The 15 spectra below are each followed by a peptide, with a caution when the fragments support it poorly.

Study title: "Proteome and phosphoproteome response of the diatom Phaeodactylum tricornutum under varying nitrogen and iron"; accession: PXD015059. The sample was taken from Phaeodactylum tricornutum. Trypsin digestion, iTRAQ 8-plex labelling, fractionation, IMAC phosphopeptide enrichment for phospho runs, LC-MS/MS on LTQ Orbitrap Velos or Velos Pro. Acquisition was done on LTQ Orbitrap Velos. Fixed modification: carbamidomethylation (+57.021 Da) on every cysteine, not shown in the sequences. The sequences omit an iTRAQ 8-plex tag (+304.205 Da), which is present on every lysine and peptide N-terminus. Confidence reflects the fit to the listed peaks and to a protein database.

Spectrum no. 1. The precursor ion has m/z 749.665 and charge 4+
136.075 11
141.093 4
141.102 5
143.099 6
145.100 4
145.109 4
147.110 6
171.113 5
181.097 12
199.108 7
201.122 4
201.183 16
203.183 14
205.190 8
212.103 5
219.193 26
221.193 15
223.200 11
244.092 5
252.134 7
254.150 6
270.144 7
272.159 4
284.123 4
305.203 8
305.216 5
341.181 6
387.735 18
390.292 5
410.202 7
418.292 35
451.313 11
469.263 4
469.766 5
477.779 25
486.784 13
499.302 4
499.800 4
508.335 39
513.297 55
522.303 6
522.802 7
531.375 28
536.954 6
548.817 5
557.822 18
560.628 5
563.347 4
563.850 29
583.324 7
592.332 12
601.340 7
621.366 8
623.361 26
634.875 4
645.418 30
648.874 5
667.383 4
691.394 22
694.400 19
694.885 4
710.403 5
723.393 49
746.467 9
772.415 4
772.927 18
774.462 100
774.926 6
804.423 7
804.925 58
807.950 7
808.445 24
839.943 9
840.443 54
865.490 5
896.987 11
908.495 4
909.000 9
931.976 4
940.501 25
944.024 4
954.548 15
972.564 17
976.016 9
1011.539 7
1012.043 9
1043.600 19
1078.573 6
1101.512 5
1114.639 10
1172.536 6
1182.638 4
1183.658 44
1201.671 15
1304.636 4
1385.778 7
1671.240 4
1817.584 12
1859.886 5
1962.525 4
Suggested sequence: unassigned

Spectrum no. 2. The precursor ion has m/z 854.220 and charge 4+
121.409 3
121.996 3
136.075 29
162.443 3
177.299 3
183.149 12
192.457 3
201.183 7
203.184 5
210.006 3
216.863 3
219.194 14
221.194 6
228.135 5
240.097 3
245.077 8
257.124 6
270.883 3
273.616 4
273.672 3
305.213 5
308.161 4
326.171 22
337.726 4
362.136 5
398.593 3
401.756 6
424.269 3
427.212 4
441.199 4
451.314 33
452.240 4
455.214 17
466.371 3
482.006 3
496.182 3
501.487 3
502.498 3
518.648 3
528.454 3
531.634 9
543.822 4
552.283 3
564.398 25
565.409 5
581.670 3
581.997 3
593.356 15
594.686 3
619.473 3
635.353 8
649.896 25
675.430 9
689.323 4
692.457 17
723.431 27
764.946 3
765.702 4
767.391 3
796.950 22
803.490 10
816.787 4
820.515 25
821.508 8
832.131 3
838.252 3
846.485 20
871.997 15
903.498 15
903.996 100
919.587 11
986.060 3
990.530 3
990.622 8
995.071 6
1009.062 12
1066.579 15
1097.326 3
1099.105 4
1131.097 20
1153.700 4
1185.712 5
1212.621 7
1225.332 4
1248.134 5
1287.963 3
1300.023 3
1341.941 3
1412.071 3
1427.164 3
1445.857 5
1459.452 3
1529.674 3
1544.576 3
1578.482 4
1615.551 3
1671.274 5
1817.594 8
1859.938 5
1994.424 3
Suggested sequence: KGYEVLFM(ox)VDPIDEYAVQQLK
Estimated confidence: 0.99
Mods: oxidation on M8
Calculated mass: 3412.8720 Da
Residues whose order the peaks leave open: K1-E4, P11-I12
Annotated peaks: 136.075 immonium Y, 228.135 int. VQ, 245.077 int. DE, 257.124 int. QQ, 305.213 whole tag, 326.171 int. DPI, 362.136 int. M(ox)VD, 441.199 int. DPID, 451.314 y1, 455.214 int. PIDE, 543.822 b4(2+), 564.398 y2, 565.409 y2 iso1, 593.356 b5(2+), 649.896 b6(2+), 675.430 y3-NH3, 692.457 y3, 723.431 b7(2+), 796.950 b8(2+), 803.490 y4-NH3, 820.515 y4, 821.508 y4 iso1, 846.485 b9(2+), 903.996 b10(2+), 919.587 y5, 990.622 y6, 1009.062 b12(2+), 1066.579 b13(2+), 1131.097 b14(2+), 1185.712 b5, 1212.621 b15(2+), 1248.134 b16(2+), 1445.857 b7

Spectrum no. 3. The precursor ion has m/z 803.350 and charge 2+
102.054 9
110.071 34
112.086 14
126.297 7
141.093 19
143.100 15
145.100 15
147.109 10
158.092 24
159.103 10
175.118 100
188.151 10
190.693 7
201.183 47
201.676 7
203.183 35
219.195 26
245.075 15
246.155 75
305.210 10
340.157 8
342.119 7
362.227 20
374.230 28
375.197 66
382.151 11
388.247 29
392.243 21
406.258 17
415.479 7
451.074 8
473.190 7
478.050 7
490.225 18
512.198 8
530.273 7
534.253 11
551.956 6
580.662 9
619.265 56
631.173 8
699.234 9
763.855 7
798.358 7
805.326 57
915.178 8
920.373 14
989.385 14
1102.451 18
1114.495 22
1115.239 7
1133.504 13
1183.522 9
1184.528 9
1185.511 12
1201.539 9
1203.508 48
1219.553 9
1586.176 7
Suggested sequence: TLS(ph)DADEDEAR
Estimated confidence: 0.99
Mods: phosphorylation on S3
Calculated mass: 1604.6874 Da
Residues whose order the peaks leave open: L2-D4, A5-D6
Annotated peaks: 102.054 immonium E, 112.086 immonium R-NH3, 158.092 y1-NH3, 175.118 y1, 245.075 int. DE, 246.155 y2, 305.210 whole tag, 375.197 y3, 406.258 b1, 490.225 y4, 619.265 y5, 805.326 y7, 989.385 y9-H3PO4, 1102.451 y10-H3PO4

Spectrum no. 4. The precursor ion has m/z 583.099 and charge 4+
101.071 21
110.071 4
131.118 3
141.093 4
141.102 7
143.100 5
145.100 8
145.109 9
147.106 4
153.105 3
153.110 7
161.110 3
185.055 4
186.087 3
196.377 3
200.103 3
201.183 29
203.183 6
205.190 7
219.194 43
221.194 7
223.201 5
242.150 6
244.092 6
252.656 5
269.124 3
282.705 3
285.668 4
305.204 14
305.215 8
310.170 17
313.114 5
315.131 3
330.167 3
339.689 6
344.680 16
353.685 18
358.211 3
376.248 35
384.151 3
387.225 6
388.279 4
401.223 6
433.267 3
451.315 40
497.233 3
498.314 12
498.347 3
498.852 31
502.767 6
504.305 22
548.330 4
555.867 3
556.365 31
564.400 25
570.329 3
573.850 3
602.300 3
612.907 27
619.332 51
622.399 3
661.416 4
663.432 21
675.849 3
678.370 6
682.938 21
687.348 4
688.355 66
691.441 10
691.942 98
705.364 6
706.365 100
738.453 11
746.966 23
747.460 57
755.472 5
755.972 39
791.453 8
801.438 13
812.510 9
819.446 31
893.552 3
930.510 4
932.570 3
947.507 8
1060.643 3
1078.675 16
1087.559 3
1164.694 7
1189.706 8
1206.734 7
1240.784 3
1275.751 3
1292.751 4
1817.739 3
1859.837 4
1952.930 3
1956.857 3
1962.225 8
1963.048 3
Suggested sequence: AQDSLQGTLDKLK
Estimated confidence: 0.99
Mods: only the fixed ones
Calculated mass: 2328.3781 Da
Residues whose order the peaks leave open: none
Annotated peaks: 101.071 immonium Q, 186.087 int. QG, 242.150 int. LQ, 244.092 int. QD, 282.705 y2(2+), 305.215 whole tag, 330.167 int. TLD, 376.248 b1, 451.315 y1, 498.852 y3(2+), 504.305 b2, 548.330 int. DK, 556.365 y4(2+), 564.400 y2, 602.300 b3-NH3, 612.907 y5(2+), 619.332 b3, 661.416 int. LDK, 663.432 y6(2+), 678.370 a4, 682.938 y7-H2O(2+), 688.355 b4-H2O, 691.942 y7(2+), 706.365 b4, 746.966 y8-H2O(2+), 747.460 y8-NH3(2+), 755.972 y8(2+), 791.453 a5, 801.438 b5-H2O, 812.510 y9(2+), 819.446 b5, 947.507 b6, 1087.559 b8-H2O

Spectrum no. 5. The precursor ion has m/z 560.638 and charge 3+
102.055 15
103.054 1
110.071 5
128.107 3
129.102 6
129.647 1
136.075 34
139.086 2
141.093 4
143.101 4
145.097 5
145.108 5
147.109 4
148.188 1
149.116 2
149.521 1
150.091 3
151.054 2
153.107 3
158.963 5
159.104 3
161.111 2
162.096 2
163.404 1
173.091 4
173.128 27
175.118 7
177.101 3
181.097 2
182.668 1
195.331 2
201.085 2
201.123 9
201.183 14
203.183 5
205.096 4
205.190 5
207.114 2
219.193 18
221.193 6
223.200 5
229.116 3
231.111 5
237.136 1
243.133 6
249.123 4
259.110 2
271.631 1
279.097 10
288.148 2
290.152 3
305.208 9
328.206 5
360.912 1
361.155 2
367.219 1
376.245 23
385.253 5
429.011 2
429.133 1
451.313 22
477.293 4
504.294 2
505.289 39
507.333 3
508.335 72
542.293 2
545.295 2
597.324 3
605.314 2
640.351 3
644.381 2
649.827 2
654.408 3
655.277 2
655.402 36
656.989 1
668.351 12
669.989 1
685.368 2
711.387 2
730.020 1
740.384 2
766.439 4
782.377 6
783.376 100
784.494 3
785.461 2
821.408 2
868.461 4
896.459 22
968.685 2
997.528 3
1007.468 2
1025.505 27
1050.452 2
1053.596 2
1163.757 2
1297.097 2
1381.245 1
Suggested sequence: AEYDLEFGK
Estimated confidence: 0.99
Mods: only the fixed ones
Calculated mass: 1678.9028 Da
Residues whose order the peaks leave open: none
Annotated peaks: 102.055 immonium E, 136.075 immonium Y, 177.101 int. FG-CO, 201.123 int. DL-CO, 205.096 int. FG, 229.116 int. DL, 243.133 int. LE, 279.097 int. YD, 305.208 whole tag, 328.206 y3(2+), 376.245 b1, 451.313 y1, 477.293 a2, 505.289 b2, 508.335 y2, 640.351 a3, 655.402 y3, 668.351 b3, 766.439 y4-H2O, 783.376 b4, 868.461 a5, 896.459 b5, 1025.505 b6

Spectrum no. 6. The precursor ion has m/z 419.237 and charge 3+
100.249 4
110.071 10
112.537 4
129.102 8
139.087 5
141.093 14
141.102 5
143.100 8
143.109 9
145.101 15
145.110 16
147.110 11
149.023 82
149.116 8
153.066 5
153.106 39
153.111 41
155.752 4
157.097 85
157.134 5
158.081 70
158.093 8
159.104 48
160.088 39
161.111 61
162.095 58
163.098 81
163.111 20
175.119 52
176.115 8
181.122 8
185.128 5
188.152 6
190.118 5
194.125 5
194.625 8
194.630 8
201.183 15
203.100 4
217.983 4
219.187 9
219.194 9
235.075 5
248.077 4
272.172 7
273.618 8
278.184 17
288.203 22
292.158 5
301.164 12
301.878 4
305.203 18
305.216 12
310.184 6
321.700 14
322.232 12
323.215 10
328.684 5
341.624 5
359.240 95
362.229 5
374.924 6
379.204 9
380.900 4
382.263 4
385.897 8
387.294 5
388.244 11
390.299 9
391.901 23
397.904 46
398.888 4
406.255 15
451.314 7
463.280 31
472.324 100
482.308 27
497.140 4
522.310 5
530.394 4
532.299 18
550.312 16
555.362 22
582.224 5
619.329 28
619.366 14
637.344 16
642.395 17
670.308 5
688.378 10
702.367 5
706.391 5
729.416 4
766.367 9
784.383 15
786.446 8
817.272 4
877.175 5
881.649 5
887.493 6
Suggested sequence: TGSSM(ox)IAIR
Estimated confidence: 0.99
Mods: oxidation on M5
Calculated mass: 1254.6909 Da
Residues whose order the peaks leave open: T1-G2
Annotated peaks: 158.093 y1-NH3, 175.119 y1, 278.184 y5-CH4SO(2+), 288.203 y2, 305.216 whole tag, 310.184 y5(2+), 359.240 y3, 397.904 prec-CH4SO(3+), 463.280 b2, 472.324 y4, 532.299 b3-H2O, 550.312 b3, 555.362 y5-CH4SO, 619.329 b4-H2O, 619.366 y5, 637.344 b4, 642.395 y6-CH4SO, 688.378 y6-H2O, 706.391 y6, 729.416 y7-CH4SO, 766.367 b5-H2O, 784.383 b5, 786.446 y8-CH4SO

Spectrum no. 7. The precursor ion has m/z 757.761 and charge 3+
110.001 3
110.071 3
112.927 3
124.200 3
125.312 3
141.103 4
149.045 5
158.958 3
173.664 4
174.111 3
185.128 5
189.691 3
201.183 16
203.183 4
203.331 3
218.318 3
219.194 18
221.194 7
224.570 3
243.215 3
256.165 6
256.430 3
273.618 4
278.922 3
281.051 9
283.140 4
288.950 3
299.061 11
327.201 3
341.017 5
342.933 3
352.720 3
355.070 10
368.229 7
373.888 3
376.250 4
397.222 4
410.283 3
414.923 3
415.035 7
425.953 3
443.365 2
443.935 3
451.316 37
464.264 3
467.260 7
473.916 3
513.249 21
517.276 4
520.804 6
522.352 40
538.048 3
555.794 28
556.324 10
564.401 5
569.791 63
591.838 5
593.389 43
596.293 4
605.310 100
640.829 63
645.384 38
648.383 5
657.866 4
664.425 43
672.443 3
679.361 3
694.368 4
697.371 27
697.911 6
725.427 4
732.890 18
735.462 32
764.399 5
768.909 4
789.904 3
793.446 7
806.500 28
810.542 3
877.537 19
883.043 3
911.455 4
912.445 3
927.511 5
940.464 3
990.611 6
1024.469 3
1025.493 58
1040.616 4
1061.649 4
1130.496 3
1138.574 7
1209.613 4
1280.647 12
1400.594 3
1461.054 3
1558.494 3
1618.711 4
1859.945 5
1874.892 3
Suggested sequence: not identified

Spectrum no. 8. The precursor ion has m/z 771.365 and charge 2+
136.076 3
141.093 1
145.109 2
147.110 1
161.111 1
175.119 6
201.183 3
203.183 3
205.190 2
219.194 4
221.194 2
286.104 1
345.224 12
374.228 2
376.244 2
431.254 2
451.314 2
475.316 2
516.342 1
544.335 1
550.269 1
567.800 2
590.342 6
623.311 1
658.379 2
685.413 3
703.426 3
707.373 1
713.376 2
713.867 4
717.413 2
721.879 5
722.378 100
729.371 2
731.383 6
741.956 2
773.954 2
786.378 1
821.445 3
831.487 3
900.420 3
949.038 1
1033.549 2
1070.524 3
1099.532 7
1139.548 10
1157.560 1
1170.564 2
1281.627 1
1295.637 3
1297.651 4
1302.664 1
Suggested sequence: S(ph)GINYYDAVR
Estimated confidence: 0.99
Mods: phosphorylation on S1
Calculated mass: 1540.7230 Da
Residues whose order the peaks leave open: G2-I3, Y6-D7, A8-V9
Annotated peaks: 136.076 immonium Y, 175.119 y1, 345.224 y3, 431.254 b2-H3PO4, 544.335 b3-H3PO4, 623.311 y5, 658.379 b4-H3PO4, 722.378 prec-H3PO4(2+), 786.378 y6, 821.445 b5-H3PO4, 900.420 y7, 1070.524 y9, 1099.532 b7-H3PO4, 1170.564 b8-H3PO4

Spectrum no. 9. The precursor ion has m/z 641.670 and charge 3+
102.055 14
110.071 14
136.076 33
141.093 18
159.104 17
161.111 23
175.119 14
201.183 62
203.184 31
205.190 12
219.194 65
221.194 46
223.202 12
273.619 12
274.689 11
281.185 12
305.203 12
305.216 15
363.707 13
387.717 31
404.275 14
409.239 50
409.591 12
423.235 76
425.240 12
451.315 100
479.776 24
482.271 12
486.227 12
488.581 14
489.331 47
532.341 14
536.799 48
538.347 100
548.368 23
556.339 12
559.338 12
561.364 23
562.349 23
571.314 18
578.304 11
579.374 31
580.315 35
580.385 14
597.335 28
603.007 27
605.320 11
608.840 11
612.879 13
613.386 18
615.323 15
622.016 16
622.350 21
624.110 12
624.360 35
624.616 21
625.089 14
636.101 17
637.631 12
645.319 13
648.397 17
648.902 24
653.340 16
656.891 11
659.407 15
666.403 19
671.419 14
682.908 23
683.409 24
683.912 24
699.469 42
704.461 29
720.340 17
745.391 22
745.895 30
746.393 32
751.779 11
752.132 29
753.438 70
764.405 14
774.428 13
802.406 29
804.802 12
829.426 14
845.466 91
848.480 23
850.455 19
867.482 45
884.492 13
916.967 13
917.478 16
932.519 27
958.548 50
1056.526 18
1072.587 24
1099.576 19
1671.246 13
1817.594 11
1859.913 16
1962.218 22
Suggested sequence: DAT(ph)LSALNSQSK
Estimated confidence: 0.65
Also possible: DATLS(ph)ALNSQSK (0.35)
These differ only in where the modification sits.
Annotated peaks for the first candidate: 305.216 whole tag, 425.240 y5-H2O(2+), 451.315 y1, 482.271 y6-NH3(2+), 538.347 y2, 648.397 y3-H2O, 666.403 y3, 753.438 y4, 774.428 b5-H3PO4, 845.466 b6-H3PO4, 850.455 y5-NH3, 867.482 y5, 958.548 b7-H3PO4, 1056.526 b7, 1072.587 b8-H3PO4

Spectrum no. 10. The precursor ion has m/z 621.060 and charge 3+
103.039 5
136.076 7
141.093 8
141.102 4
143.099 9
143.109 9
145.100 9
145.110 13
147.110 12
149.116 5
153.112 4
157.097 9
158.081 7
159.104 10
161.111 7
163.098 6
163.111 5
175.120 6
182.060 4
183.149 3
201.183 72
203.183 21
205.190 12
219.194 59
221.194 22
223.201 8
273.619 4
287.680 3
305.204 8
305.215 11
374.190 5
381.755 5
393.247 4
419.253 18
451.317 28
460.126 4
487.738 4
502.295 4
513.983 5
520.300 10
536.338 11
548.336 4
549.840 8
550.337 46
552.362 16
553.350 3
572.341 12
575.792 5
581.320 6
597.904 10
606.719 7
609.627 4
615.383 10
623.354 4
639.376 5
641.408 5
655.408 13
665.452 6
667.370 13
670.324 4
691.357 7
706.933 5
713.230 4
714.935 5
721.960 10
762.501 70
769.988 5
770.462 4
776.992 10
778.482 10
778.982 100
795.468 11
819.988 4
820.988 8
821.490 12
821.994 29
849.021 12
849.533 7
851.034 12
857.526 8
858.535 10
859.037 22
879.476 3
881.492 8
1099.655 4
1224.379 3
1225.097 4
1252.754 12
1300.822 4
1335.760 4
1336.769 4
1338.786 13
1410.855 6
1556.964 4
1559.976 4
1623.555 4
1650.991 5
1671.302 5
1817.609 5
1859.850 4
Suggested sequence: NTFKPLTK
Estimated confidence: 0.99
Mods: only the fixed ones
Calculated mass: 1860.1601 Da
Residues whose order the peaks leave open: none
Annotated peaks: 305.215 whole tag, 381.755 y4(2+), 419.253 b1, 451.317 y1, 502.295 b2-H2O, 520.300 b2, 550.337 b4(2+), 552.362 y2, 597.904 y5(2+), 615.383 prec-NH3(3+), 639.376 a3, 655.408 b6(2+), 665.452 y3, 667.370 b3, 721.960 y7(2+), 762.501 y4, 778.482 int. TFKP, 1099.655 b4, 1410.855 b7

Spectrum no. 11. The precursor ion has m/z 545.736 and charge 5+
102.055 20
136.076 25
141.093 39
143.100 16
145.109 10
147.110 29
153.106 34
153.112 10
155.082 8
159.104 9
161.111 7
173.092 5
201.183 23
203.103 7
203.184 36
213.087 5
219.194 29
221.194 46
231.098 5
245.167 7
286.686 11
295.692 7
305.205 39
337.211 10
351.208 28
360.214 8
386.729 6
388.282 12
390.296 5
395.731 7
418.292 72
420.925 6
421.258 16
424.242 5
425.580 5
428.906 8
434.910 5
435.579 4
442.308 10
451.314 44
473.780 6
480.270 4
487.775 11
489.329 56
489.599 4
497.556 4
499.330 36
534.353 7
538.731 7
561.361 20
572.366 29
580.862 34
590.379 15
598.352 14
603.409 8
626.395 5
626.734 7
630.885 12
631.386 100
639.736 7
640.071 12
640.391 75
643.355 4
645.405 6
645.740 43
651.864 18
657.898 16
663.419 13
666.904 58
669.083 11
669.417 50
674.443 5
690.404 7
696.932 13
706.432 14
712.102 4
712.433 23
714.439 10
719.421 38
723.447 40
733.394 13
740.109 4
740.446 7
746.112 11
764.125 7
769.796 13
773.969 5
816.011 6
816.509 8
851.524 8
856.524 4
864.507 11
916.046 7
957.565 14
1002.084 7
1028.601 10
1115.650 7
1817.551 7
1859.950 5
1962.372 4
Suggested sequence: IATEAGKLATYNKK
Estimated confidence: 0.99
Mods: only the fixed ones
Calculated mass: 2723.6620 Da
Residues whose order the peaks leave open: none
Annotated peaks: 102.055 immonium E, 136.076 immonium Y, 155.082 int. AT-H2O, 173.092 int. AT, 203.103 int. TE-CO, 213.087 int. TE-H2O, 231.098 int. TE, 305.205 whole tag, 390.296 a1, 418.292 b1, 421.258 y5(3+), 442.308 y2(2+), 451.314 y1, 489.329 b2, 499.330 y3(2+), 561.361 int. AGK, 572.366 b3-H2O, 580.862 y4(2+), 590.379 b3, 603.409 int. GKL, 626.734 y8(3+), 631.386 y5(2+), 640.391 b7(2+), 645.740 y9(3+), 657.898 y6-H2O(2+), 666.904 y6(2+), 669.417 y10(3+), 674.443 int. AGKL, 690.404 int. EAGK, 696.932 b8(2+), 712.433 y11(3+), 714.439 y7-H2O(2+), 719.421 b4, 723.447 y7(2+), 746.112 y12(3+), 769.796 y13(3+), 773.969 b10-H2O(2+), 864.507 b11(2+)

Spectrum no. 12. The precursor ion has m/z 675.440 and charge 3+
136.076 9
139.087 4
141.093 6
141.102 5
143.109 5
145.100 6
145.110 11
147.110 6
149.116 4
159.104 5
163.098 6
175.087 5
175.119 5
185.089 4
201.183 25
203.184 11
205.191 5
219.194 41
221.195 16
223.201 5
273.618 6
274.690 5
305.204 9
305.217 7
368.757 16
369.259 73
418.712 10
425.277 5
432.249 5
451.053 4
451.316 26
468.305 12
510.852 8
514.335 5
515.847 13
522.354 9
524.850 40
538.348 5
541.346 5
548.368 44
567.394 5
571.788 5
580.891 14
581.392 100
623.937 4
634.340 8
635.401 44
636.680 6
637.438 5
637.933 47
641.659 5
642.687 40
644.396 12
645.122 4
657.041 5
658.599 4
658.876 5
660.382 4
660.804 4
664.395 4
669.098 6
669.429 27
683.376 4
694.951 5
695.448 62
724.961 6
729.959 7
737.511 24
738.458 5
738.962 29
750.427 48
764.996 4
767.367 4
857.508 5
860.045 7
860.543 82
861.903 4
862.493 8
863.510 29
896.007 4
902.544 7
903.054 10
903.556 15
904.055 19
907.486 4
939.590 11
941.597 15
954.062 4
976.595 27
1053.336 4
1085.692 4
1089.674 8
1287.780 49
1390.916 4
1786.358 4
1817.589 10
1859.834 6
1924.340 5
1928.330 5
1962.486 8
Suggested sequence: KPTILIDSPK
Estimated confidence: 0.99
Mods: only the fixed ones
Calculated mass: 2023.2809 Da
Residues whose order the peaks leave open: P2-T3
Annotated peaks: 185.089 int. SP, 274.690 y2(2+), 305.217 whole tag, 369.259 b1(2+), 425.277 int. PTIL, 451.316 y1, 468.305 b3(2+), 515.847 b4-H2O(2+), 524.850 b4(2+), 548.368 y2, 581.392 b5(2+), 635.401 y3, 637.933 b6(2+), 644.396 y9(2+), 669.429 prec-H2O(3+), 695.448 b7(2+), 729.959 b8-H2O(2+), 737.511 b1, 738.962 b8(2+), 750.427 y4, 863.510 y5, 976.595 y6, 1089.674 y7, 1287.780 y9

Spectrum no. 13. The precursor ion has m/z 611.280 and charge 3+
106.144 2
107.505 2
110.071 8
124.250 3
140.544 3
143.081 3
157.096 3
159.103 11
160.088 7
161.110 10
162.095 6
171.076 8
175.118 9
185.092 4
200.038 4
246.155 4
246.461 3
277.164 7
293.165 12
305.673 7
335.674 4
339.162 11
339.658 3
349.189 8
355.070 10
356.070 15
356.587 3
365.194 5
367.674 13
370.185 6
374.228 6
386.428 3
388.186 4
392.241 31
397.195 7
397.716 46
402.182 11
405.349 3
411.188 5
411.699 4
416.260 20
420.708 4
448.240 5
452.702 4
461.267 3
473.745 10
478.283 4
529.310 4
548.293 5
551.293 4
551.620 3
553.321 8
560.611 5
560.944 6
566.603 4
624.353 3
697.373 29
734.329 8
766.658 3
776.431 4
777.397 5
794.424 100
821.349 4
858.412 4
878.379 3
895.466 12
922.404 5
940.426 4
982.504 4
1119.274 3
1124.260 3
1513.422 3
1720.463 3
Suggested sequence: SSS(ph)M(ox)GSTPSGHGIAR
Estimated confidence: 0.50
Also possible: SS(ph)SM(ox)GSTPSGHGIAR (0.40); S(ph)SSM(ox)GSTPSGHGIAR (0.05)
These differ only in where the modification sits.
Annotated peaks for the first candidate: 110.071 immonium H, 157.096 int. PS-CO, 175.118 y1, 185.092 int. PS, 246.155 y2, 277.164 y5(2+), 305.673 y6(2+), 349.189 y7(2+), 365.194 int. GHGI, 392.241 b1, 397.716 y8(2+), 416.260 y4, 448.240 y9(2+), 461.267 b2-H2O, 548.293 b3-H3PO4, 553.321 y5, 697.373 y7, 777.397 y8-NH3, 794.424 y8, 895.466 y9, 940.426 b7-H3PO4, 982.504 y10

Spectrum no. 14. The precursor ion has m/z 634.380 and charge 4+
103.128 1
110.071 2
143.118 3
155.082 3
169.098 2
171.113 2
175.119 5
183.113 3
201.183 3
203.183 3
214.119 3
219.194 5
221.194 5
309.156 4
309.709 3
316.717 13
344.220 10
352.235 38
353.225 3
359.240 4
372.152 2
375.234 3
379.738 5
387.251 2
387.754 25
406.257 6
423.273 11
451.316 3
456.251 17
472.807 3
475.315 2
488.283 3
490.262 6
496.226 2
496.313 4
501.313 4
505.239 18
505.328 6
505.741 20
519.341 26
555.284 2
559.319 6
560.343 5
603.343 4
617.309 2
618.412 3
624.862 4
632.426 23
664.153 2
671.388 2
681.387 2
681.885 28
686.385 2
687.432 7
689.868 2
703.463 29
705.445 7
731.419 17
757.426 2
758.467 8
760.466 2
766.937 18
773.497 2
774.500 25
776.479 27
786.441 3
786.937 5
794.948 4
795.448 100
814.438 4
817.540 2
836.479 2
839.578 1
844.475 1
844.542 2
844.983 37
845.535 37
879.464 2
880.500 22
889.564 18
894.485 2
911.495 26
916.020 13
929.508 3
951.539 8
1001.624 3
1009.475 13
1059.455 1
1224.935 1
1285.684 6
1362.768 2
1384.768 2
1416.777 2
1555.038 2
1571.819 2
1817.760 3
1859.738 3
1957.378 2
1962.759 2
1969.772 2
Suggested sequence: TIIAAAVGAVNEQKAEAIR isolated at M+1
Estimated confidence: 0.99
Mods: only the fixed ones
Calculated mass: 2532.4849 Da
Residues whose order the peaks leave open: A17-I18
Annotated peaks: 143.118 int. AV-CO, 171.113 int. AV, 175.119 y1, 214.119 int. VN, 359.240 y3, 372.152 int. NEQ, 406.257 b1, 488.283 y4, 496.313 y6(2+), 519.341 b2, 559.319 y5, 560.343 y7(2+), 624.862 y8(2+), 632.426 b3, 681.885 y9(2+), 703.463 b4, 731.419 y10(2+), 766.937 y11(2+), 774.500 b5, 786.441 y12-H2O(2+), 786.937 y12-NH3(2+), 795.448 y12(2+), 817.540 a6, 836.479 y13-NH3(2+), 844.983 y13(2+), 845.535 b6, 880.500 y14(2+), 916.020 y15(2+), 951.539 y16(2+), 1001.624 b8, 1362.768 y9

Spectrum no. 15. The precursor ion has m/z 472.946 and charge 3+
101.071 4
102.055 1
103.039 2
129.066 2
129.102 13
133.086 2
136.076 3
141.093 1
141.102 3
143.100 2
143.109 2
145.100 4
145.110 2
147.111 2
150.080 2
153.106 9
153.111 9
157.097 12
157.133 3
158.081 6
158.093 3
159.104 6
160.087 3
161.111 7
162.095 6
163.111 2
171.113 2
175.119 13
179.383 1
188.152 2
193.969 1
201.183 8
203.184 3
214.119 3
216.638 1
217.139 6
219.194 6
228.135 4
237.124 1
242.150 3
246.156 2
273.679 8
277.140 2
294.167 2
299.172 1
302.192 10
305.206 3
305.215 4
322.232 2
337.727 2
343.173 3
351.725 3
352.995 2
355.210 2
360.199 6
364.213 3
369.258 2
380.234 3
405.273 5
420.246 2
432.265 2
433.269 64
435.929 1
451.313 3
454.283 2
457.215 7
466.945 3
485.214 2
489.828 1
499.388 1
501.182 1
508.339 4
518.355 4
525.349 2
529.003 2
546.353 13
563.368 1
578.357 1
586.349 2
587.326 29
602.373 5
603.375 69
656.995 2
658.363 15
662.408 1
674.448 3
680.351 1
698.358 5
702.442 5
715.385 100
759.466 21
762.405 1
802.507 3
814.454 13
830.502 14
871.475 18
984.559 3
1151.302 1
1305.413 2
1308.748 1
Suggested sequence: QLGVGALNNAR
Estimated confidence: 0.99
Mods: only the fixed ones
Calculated mass: 1415.8152 Da
Residues whose order the peaks leave open: L7-N8
Annotated peaks: 101.071 immonium Q, 129.066 int. GA, 129.102 int. GV-CO, 157.097 int. GV, 158.093 y1-NH3, 171.113 int. LG, 175.119 y1, 214.119 int. GVG, 228.135 int. LN, 242.150 int. GAL, 246.156 y2, 294.167 y5(2+), 299.172 int. ALN, 305.215 whole tag, 343.173 y3-NH3, 360.199 y3, 405.273 a1, 433.269 b1, 457.215 y4-NH3, 466.945 prec-H2O(3+), 518.355 a2, 546.353 b2, 586.349 b3-NH3, 587.326 y5, 603.375 b3, 658.363 y6, 674.448 a4, 698.358 y7-NH3, 702.442 b4, 715.385 y7, 759.466 b5, 802.507 a6, 814.454 y8, 830.502 b6, 871.475 y9, 984.559 y10